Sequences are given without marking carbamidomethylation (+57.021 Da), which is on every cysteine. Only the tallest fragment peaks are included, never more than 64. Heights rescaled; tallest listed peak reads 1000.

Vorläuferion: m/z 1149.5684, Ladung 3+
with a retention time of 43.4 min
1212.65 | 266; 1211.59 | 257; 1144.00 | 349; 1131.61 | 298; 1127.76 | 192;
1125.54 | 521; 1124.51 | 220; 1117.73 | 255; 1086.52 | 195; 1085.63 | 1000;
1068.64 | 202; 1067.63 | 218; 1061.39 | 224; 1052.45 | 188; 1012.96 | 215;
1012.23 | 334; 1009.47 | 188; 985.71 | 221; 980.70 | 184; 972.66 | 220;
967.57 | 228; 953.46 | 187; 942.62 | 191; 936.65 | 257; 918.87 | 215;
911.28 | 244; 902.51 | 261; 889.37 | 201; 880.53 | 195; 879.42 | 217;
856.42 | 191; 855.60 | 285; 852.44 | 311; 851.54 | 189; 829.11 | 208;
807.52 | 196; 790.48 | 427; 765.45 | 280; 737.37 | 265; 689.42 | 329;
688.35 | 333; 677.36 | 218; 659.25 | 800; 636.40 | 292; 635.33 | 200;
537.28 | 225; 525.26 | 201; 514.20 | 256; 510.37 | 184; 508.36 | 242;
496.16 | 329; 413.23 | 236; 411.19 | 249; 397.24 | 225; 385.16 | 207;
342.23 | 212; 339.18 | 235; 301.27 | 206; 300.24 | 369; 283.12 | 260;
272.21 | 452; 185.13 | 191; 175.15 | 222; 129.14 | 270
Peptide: no confident match
Neutral mass: 3445.683 Da

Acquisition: Sample details: run type: standard; material: synthetic tryptic peptide pool. Instrument used: Orbitrap Fusion ETD. Fragmentation used: HCD. Fragment m/z values are accurate only to about 0.5. Sample: chemically synthesised peptides.